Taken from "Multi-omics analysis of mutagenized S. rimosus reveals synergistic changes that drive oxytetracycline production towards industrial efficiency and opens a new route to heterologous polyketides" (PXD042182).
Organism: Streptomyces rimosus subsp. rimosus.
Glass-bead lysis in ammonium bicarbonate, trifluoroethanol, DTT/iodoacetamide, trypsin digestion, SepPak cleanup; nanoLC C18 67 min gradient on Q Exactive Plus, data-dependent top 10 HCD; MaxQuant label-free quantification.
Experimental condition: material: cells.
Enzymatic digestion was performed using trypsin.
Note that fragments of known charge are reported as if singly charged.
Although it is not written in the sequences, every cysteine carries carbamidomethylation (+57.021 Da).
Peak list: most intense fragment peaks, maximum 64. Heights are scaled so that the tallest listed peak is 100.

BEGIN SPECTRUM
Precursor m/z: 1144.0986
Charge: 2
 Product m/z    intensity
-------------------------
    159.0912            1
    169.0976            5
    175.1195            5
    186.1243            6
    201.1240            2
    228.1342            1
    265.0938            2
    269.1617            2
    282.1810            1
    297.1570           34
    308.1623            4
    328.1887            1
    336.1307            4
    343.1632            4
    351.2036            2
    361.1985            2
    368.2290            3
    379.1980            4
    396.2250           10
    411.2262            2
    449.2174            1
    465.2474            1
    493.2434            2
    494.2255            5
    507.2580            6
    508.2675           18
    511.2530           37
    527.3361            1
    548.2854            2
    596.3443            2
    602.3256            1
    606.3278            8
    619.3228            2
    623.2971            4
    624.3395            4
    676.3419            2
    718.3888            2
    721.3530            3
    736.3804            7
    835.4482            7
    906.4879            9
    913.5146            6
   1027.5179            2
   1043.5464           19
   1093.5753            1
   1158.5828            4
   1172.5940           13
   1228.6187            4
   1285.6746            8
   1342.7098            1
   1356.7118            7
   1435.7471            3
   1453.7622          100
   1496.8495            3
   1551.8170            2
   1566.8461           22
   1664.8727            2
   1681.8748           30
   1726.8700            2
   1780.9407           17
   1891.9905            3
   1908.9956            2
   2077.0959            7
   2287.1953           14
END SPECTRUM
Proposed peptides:
* [-17.0265]-QVPAQVDLPALEHAVLDFWR - 0.99
PTMs: cyclisation to pyroglutamate on the N-terminus
Precursor error: +1.3 ppm
Explained intensity: 87%
Bond coverage: 18 of 19
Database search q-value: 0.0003
Source protein: Isoleucine--tRNA ligase (ileS, A0ABY3Z8U7)
Protein's organism: Streptomyces rimosus
Order not fixed by the main ion series: Q1-V2
Fragment ions: y1 175.1195 | y2 361.1985 | y3 508.2675 | y4 623.2971 | y5 736.3804 | y6 835.4482 | y7 906.4879 | y8 1043.5464 | y9 1172.5940 | y10 1285.6746 | y11 1356.7118 | y12 1453.7622 | y13 1566.8461 | y14 1681.8748 | y15 1780.9407 | y16 1908.9956 | y18 2077.0959 | b3 308.1623 | b4 379.1980 | b5 507.2580 | b6 606.3278 | b7 721.3530 | b15 1551.8170 | y16-NH3 1891.9905 | a4 351.2036 | parent 2287.1953 | int. PA 169.0976 | int. QV 228.1342 | int. LPA 282.1810 | int. PAQ 297.1570 | int. VDL 328.1887 | int. QVD 343.1632 | int. VPAQ 396.2250 | int. PALE 411.2262 | int. PAQVD 511.2530 | int. PALEH 548.2854 | int. PALEHA 619.3228 | int. PAQVDL 624.3395 | imm. W 159.0912